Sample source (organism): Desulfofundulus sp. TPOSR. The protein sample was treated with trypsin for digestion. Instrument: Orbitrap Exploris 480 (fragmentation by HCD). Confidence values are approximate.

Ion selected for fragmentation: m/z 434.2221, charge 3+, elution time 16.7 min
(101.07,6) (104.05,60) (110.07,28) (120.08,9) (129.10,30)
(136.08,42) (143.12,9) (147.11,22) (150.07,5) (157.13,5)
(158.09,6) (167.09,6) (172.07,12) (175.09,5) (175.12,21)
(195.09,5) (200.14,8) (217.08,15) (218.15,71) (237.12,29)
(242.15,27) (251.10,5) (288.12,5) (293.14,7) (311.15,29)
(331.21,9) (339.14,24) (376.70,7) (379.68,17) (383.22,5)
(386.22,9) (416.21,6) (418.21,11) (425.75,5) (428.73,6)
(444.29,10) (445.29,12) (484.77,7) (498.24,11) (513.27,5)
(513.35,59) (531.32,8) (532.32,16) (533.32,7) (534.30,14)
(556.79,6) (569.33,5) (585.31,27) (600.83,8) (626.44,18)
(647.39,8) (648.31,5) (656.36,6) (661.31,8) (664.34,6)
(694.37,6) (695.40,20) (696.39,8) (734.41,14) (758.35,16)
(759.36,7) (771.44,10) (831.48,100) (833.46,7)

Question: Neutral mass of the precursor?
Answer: 1299.644 Da, the result of (m/z minus 1.00728) times 3.

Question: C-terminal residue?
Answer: Arginine, R.

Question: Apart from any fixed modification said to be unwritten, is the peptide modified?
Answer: No, none to report.

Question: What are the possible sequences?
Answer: MGSGHPSIVPYR
Confidence in the match: 99%

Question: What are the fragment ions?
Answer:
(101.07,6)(none) (104.05,60)(immonium M) (110.07,28)(immonium H) (120.08,9)(none) (129.10,30)(none)
(136.08,42)(immonium Y) (143.12,9)(none) (147.11,22)(none) (150.07,5)(none) (157.13,5)(none)
(158.09,6)(y1-NH3) (167.09,6)(none) (172.07,12)(none) (175.09,5)(none) (175.12,21)(y1)
(195.09,5)(none) (200.14,8)(none) (217.08,15)(none) (218.15,71)(none) (237.12,29)(none)
(242.15,27)(none) (251.10,5)(none) (288.12,5)(none) (293.14,7)(none) (311.15,29)(none)
(331.21,9)(none) (339.14,24)(int GSGH) (376.70,7)(none) (379.68,17)(none) (383.22,5)(none)
(386.22,9)(none) (416.21,6)(none) (418.21,11)(y3-NH3) (425.75,5)(none) (428.73,6)(none)
(444.29,10)(none) (445.29,12)(none) (484.77,7)(y8 2+) (498.24,11)(none) (513.27,5)(none)
(513.35,59)(none) (531.32,8)(none) (532.32,16)(none) (533.32,7)(none) (534.30,14)(y4)
(556.79,6)(y10 2+) (569.33,5)(none) (585.31,27)(y11 2+) (600.83,8)(none) (626.44,18)(none)
(647.39,8)(y5) (648.31,5)(none) (656.36,6)(none) (661.31,8)(none) (664.34,6)(none)
(694.37,6)(none) (695.40,20)(none) (696.39,8)(none) (734.41,14)(y6) (758.35,16)(none)
(759.36,7)(none) (771.44,10)(none) (831.48,100)(y7) (833.46,7)(none)

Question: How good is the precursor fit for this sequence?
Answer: That is an error of +3.9 ppm, since the calculated m/z is 434.2204.

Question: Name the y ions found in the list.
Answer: y1, y4, y5, y6, y7, y8, y10 and y11.

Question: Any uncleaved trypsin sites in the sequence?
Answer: There are none.